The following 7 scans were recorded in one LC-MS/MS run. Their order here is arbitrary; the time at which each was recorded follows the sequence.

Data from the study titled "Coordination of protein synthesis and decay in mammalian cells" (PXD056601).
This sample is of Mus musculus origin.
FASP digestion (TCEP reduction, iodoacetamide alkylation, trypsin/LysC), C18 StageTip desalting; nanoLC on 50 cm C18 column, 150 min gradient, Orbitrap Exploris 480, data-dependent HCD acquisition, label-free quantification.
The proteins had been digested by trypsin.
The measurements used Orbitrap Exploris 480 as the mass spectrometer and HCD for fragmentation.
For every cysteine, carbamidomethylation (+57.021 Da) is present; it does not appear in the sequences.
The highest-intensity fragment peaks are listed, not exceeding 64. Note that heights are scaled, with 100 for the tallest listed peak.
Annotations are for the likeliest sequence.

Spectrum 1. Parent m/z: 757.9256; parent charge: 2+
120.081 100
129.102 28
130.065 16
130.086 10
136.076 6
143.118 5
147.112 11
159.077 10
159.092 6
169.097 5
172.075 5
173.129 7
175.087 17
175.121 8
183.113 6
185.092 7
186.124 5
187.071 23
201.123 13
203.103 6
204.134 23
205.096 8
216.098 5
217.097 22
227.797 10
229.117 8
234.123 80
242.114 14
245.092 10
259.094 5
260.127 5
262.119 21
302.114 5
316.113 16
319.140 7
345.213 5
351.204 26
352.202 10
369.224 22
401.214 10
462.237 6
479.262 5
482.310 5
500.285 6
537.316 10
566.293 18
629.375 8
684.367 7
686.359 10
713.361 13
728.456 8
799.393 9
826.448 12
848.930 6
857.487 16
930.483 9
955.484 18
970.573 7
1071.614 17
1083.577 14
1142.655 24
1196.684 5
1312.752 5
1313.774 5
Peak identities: y(1)+ +R at 175.121, y(3)+ +PP at 369.224, y(4)+ +L at 482.310, y(5)+ +F at 629.375, y(6)+ +V at 728.456, y(7)+ +E at 857.487, y(8)+ +I at 970.573, y(9)+ +T at 1071.614, y(10)+ +A at 1142.655, y(12)+ +GI at 1312.752, b(2)+ +TT at 203.103, b(3)+ +G at 260.127, y(3)-NH3+ at 352.202, b(2)-H2O+ at 185.092, b(3)-H2O+ at 242.114, Imm-F at 120.081
What it could be:
#1 TTGIATIEVFLPPR | 90%
Another precursor seems to contribute: NFGEEVDDGNLKELFSQFGK/3 at m/z 758.36, with y(1)+ at 147.112, y(2)+ at 204.134, b(2)+ at 262.119, b(3)+ at 319.140, y(3)+ at 351.204, y(4)+ at 479.262, y(5)+ at 566.293, y(6)+ at 713.361, y(7)+ at 826.448, y(8)+ at 955.484, y(9)+ at 1083.577
Recorded at 121.7 min

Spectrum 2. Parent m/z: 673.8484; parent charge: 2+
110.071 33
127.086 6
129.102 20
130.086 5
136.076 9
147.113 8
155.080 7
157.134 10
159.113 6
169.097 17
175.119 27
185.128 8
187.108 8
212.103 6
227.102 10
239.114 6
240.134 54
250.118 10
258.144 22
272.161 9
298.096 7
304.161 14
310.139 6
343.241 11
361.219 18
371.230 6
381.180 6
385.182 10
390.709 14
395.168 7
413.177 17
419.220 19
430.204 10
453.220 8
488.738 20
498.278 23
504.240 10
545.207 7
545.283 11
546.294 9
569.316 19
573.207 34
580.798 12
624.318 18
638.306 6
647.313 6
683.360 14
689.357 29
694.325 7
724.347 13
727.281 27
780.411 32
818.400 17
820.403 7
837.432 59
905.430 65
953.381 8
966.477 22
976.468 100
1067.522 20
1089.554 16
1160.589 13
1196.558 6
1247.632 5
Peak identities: y(1)+ +R at 175.119, y(2)+ +E at 304.161, y(4)+ +AE at 504.240, y(6)+ +GK at 689.357, y(7)+ +E at 818.400, y(8)+ +S at 905.430, y(8)++ at 453.220, y(9)+ +A at 976.468, y(9)++ at 488.738, y(10)+ +I at 1089.554, y(10)++ at 545.283, y(11)+ +A at 1160.589, y(11)++ at 580.798, y(12)+ +S at 1247.632, y(12)++ at 624.318, b(2)+ +VS at 187.108, b(3)+ +A at 258.144, b(4)+ +I at 371.230, b(2)-H2O+ at 169.097, b(3)-H2O+ at 240.134, a(2)+ at 159.113, internal-AI-CO at 157.134, internal-AI at 185.128, internal-SAI at 272.161
What it could be:
#1 VSAIASEGKAEER | 99%
Another precursor seems to contribute: SSTHCPGPETEGPNAHSVR/3 at m/z 673.97, with y(3)+ at 361.219, b(4)+ at 413.177, y(4)+ at 498.278, y(5)+ at 569.316, b(5)+ at 573.207, y(6)+ at 683.360, b(7)+ at 727.281, y(7)+ at 780.411, y(8)+ at 837.432, b(9)+ at 953.381, y(9)+ at 966.477, y(10)+ at 1067.522, y(11)+ at 1196.558
Recorded at 42.6 min

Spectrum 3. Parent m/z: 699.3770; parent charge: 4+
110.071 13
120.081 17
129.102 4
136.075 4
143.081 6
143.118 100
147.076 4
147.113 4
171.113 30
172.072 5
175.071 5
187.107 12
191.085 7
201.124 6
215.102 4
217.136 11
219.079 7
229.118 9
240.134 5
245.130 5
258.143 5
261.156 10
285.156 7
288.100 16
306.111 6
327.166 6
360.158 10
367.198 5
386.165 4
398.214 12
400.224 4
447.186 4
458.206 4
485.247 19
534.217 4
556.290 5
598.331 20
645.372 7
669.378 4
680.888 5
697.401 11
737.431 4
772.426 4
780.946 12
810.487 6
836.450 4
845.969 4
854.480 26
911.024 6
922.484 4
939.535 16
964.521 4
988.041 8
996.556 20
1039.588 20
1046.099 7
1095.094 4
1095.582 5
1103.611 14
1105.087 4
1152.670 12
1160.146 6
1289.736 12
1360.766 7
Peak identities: y(1)+ +K at 147.113, y(2)+ +N at 261.156, y(3)+ +H at 398.214, y(4)+ +S at 485.247, y(5)+ +L at 598.331, y(6)+ +V at 697.401, y(7)+ +L at 810.487, y(9)+ +TQ at 1039.588, y(10)+ +I at 1152.670, y(11)+ +H at 1289.736, y(11)++ at 645.372, y(12)+ +A at 1360.766, y(12)++ at 680.888, y(13)++ +L at 737.431, y(14)++ +S at 780.946, y(15)++ +F at 854.480, y(16)++ +L at 911.024, y(17)++ +G at 939.535, y(18)++ +N at 996.556, y(19)++ +V at 1046.099, y(20)++ +D at 1103.611, y(21)++ +L at 1160.146, b(2)+ +GI at 171.113, b(3)+ +S at 258.143, y(1)-H2O+ at 129.102, y(14)-NH3++ at 772.426, y(15)-NH3++ at 845.969, y(18)-NH3++ at 988.041, y(20)-NH3++ at 1095.094, b(3)-H2O+ at 240.134, b(4)-H2O+ at 327.166, b(5)-H2O+ at 458.206, a(2)+ at 143.118, internal-SS-CO at 147.076, internal-NG at 172.072, internal-SS at 175.071, internal-DV-CO at 187.107, internal-SM-CO at 191.085, internal-IS at 201.124, internal-DV at 215.102, internal-ML-CO at 217.136, internal-SM at 219.079, internal-LD at 229.118, internal-ML at 245.130, internal-NGL at 285.156, internal-SSM-H2O at 288.100, internal-SSM at 306.111, internal-MLD at 360.158, internal-DVNG at 386.165, Imm-H at 110.071, Imm-F at 120.081
What it could be:
#1 GISSMLDVNGLFSLAHITQLVLSHNK | 99%
Recorded at 135.0 min

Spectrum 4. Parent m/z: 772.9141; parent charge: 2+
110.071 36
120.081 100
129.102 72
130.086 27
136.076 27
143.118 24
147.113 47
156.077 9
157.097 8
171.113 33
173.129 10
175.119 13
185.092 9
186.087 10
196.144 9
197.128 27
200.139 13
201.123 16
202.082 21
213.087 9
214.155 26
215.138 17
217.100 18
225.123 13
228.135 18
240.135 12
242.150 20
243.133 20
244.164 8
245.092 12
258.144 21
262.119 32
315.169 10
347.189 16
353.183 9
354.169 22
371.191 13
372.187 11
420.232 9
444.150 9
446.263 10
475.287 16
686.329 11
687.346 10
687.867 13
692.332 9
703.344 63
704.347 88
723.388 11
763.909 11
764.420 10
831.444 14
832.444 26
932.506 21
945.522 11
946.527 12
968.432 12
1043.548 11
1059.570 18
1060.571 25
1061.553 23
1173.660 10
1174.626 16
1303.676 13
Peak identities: y(1)+ +K at 147.113, y(4)+ +SLQ at 475.287, y(8)+ at 932.506, y(9)+ +E at 1061.553, y(10)+ +L at 1174.626, y(11)+ +E at 1303.676, b(2)+ +QL at 242.150, b(3)+ +E at 371.191, y(1)-H2O+ at 129.102, y(1)-NH3+ at 130.086, y(2)-NH3+ at 258.144, b(2)-NH3+ at 225.123, b(3)-H2O+ at 353.183, b(3)-NH3+ at 354.169, a(2)+ at 214.155, p-H2O++ at 763.909
What it could be:
#1 QLELESELQSLQK | 99%
Recorded at 105.4 min

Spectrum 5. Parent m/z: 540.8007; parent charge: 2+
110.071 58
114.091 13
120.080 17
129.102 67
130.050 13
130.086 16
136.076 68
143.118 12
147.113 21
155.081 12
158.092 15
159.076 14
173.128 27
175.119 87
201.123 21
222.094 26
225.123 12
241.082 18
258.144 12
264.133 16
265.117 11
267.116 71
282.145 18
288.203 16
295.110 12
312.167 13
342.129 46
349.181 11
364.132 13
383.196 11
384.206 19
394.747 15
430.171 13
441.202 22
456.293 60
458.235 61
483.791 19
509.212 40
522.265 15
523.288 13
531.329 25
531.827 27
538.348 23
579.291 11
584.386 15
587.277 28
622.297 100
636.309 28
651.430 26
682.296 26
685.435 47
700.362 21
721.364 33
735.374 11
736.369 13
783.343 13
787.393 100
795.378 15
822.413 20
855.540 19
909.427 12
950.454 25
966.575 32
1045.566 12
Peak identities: y(1)+ +R at 175.119, y(2)+ +L at 288.203, y(4)+ +LH at 538.348, y(5)+ +L at 651.430, y(6)++ +H at 394.747, b(3)+ +EYH at 430.171, y(1)-NH3+ at 158.092, a(2)+ at 265.117, Imm-H at 110.071, Imm-Y at 136.076
What it could be:
#1 EYHLLHLR | 98%
Recorded at 65.5 min

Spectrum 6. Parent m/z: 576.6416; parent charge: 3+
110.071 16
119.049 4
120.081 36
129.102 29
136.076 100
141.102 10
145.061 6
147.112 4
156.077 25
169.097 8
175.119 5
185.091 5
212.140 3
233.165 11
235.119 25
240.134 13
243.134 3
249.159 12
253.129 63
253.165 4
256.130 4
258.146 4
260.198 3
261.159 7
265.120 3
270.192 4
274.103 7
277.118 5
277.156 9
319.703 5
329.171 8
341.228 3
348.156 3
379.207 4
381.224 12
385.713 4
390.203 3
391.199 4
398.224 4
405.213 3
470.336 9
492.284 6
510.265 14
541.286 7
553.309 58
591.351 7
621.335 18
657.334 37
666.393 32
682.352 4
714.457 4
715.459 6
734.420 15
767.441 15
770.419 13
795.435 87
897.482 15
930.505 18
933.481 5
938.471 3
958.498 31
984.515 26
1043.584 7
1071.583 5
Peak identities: y(1)+ +H at 156.077, y(2)+ +P at 253.129, y(3)+ +K at 381.224, y(4)+ +E at 510.265, y(5)+ +F at 657.334, y(5)++ at 329.171, y(6)+ +L at 770.419, y(6)++ at 385.713, y(7)+ +Y at 933.481, b(2)+ +LR at 270.192, b(3)+ +A at 341.228, b(5)+ +PD at 553.309, b(5)++ at 277.156, b(6)+ +L at 666.393, b(7)+ +E at 795.435, b(7)++ at 398.224, b(8)+ +Y at 958.498, b(9)+ +L at 1071.583, y(2)-H2O+ at 235.119, b(2)-NH3+ at 253.165, a(7)+ at 767.441, a(8)+ at 930.505, a(9)+ at 1043.584, internal-LF-CO at 233.165, internal-EK-H2O at 240.134, internal-LE at 243.134, internal-EK at 258.146, internal-LF at 261.159, internal-FE at 277.118, internal-LFE at 390.203, internal-FEK at 405.213, Imm-H at 110.071, Imm-F at 120.081, Imm-Y at 136.076
What it could be:
#1 LRAPDLEYLFEKPH | 99%
Another precursor seems to contribute: APSYIEIFGR/2 at m/z 576.81, with b(2)+ at 169.097, y(1)+ at 175.119, b(3)+ at 256.130, y(3)+ at 379.207, y(5)+ at 621.335, y(6)+ at 734.420, y(7)+ at 897.482, y(8)+ at 984.515
Recorded at 104.2 min

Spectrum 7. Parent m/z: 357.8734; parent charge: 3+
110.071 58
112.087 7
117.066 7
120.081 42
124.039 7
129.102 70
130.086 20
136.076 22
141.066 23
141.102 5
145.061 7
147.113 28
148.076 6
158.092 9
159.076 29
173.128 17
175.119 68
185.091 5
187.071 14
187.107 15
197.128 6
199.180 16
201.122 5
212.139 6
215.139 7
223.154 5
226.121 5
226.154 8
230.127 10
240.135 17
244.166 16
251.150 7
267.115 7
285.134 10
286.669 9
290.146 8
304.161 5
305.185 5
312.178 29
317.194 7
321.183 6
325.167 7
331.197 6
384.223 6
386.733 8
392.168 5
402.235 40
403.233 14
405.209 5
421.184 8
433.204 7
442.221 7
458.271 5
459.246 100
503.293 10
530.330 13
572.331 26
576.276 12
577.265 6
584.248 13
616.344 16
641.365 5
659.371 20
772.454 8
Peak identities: y(1)+ +K at 147.113, y(3)+ +SA at 305.185, y(4)+ +P at 402.235, y(5)+ +K at 530.330, y(6)+ +E at 659.371, y(7)+ +I at 772.454, y(7)++ at 386.733, b(2)+ +GE at 187.071, b(7)++ at 384.223, y(1)-H2O+ at 129.102, y(1)-NH3+ at 130.086, y(2)-NH3+ at 201.122, y(6)-H2O+ at 641.365, y(6)-H2O++ at 321.183, a(2)+ at 159.076
What it could be:
#1 GEIIEKPSAK | 99%
Recorded at 44.7 min